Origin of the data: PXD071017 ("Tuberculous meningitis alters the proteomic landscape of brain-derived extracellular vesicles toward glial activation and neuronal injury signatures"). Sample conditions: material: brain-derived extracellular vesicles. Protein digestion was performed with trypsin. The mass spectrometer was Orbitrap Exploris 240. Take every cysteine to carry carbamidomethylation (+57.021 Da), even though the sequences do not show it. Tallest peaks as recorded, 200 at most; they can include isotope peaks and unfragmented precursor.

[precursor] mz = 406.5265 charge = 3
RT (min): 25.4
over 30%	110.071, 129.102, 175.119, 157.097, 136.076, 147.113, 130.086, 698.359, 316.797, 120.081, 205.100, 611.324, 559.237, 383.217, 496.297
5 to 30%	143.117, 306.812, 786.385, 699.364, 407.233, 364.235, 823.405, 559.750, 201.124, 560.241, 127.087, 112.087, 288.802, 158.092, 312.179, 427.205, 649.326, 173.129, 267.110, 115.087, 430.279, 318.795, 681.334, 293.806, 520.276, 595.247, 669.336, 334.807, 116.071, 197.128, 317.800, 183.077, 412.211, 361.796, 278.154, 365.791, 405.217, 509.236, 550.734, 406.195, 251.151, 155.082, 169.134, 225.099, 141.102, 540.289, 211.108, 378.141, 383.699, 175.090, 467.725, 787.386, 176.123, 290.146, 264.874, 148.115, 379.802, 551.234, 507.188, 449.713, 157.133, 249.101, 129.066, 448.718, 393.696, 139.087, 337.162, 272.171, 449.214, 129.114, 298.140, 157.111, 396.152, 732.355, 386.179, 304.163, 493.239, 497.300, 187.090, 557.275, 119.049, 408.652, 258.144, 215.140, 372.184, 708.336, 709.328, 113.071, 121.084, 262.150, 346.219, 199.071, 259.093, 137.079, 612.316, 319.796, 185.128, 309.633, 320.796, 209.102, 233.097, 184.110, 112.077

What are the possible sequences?
  TMAQHEELMK, probability 0.99

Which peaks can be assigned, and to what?
110.071 -> H immonium, 129.102 -> y1-18, 130.086 -> y1-17, 147.113 -> y1, 148.115 -> y1 iso1, 205.100 -> a2, 233.097 -> b2, 278.154 -> y2, 393.696 -> y6^2, 448.718 -> y7-18^2, 449.214 -> y7-17^2, 449.713 -> y7-17^2 iso1, 493.239 -> y8^2, 520.276 -> y4, 649.326 -> y5, 786.385 -> y6, 787.386 -> y6 iso1

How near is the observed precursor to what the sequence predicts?
-0.3 ppm, based on a calculated m/z of 406.5266.

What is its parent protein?
Nucleoprotein TPR (TPR, G1T2Y5), residues 1255 to 1264.

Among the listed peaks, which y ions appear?
y1, y2, y4, y5, y6 and y8.

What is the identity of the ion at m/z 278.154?
m/z 278.154 is labelled y2, which refers to the last 2 residues (MK), charge 1+.